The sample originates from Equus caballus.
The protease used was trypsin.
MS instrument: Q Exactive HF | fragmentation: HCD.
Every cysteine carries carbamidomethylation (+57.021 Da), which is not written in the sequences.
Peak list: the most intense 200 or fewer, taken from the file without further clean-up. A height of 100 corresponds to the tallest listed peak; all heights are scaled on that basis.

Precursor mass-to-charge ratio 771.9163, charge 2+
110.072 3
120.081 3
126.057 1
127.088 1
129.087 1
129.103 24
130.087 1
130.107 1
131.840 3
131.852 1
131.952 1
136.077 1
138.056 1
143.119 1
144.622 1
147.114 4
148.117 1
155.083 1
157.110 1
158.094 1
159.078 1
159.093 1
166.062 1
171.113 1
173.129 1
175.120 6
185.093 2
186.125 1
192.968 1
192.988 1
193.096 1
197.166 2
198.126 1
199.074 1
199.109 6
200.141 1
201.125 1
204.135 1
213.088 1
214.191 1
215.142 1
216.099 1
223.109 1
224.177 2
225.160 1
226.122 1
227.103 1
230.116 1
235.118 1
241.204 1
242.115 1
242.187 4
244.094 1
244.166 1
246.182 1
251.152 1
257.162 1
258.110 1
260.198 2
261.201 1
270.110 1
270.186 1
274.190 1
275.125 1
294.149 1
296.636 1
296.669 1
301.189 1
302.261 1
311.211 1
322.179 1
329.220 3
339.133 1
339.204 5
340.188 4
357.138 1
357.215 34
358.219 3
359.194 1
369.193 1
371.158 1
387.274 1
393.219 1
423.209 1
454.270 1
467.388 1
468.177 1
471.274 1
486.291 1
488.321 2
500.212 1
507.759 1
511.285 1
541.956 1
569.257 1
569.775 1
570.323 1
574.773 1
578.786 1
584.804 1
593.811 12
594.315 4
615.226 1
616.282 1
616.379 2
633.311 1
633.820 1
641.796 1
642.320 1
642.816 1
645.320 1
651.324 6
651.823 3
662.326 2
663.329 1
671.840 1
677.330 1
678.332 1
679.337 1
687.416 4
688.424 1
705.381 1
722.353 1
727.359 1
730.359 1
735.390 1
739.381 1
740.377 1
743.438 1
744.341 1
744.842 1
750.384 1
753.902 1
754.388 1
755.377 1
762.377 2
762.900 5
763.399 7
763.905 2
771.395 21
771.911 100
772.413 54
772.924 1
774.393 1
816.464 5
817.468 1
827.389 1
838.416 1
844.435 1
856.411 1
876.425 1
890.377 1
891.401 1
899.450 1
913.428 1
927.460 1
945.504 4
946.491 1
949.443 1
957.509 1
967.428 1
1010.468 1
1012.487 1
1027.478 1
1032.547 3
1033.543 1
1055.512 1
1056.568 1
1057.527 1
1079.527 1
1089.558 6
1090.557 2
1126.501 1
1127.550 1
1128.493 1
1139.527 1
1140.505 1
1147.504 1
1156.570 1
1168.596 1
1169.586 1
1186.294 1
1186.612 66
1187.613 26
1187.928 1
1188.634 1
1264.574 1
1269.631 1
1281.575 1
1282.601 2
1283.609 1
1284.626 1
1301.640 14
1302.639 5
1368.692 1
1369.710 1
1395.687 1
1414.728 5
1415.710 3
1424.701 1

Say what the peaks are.
175.120 -> y1 | 274.190 -> y2 | 387.274 -> y3 | 488.321 -> y4 | 616.379 -> y5 | 687.416 -> y6 | 816.464 -> y7 | 945.504 -> y8 | 1032.547 -> y9 | 1089.558 -> y10 | 1186.612 -> y11 | 593.811 -> y11++ | 1301.640 -> y12 | 651.324 -> y12++ | 1414.728 -> y13 | 242.187 -> b2 | 357.215 -> b3 | 454.270 -> b4 | 511.285 -> b5 | 727.359 -> b7 | 856.411 -> b8 | 927.460 -> b9 | 1055.512 -> b10 | 1156.570 -> b11 | 578.786 -> b11++ | 1269.631 -> b12 | 1368.692 -> b13 | 157.110 -> y1-H2O | 158.094 -> y1-NH3 | 257.162 -> y2-NH3 | 507.759 -> y9-H2O++ | 1168.596 -> y11-H2O | 584.804 -> y11-H2O++ | 642.320 -> y12-H2O++ | 224.177 -> b2-H2O | 225.160 -> b2-NH3 | 339.204 -> b3-H2O | 340.188 -> b3-NH3 | 1139.527 -> b11-NH3 | 569.775 -> b11-H2O++ | 214.191 -> a2 | 329.220 -> a3 | 899.450 -> a9 | 762.900 -> parent-H2O++ | 763.399 -> parent-NH3++ | 771.911 -> parent++ | 127.088 -> int. PG-CO | 155.083 -> int. PG | 185.093 -> int. DP-CO | 213.088 -> int. DP | 215.142 -> int. TL | 230.116 -> int. QT | 242.115 -> int. PGS | 270.110 -> int. DPG | 371.158 -> int. PGSE | 358.219 -> b3 iso1 | 594.315 -> y11++ iso1 | 642.816 -> y12-H2O++ iso1 | 651.823 -> y12++ iso1 | 688.424 -> y6 iso1 | 763.905 -> parent-NH3++ iso1 | 772.413 -> parent++ iso1 | 817.468 -> y7 iso1 | 1033.543 -> y9 iso1 | 1090.557 -> y10 iso1 | 1187.613 -> y11 iso1 | 1302.639 -> y12 iso1

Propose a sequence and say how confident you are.
KLDPGSEEAQTLVR [high]

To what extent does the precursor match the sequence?
Calc. m/z 771.9097, error +8.5 ppm.

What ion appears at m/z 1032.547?
Peak m/z 1032.547 -> y9: the last 9 residues (SEEAQTLVR), charge 1+.

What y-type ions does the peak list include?
y1, y2, y3, y4, y5, y6, y7, y8, y9, y10, y11, y12 and y13.

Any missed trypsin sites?
Yes, 1: after K1.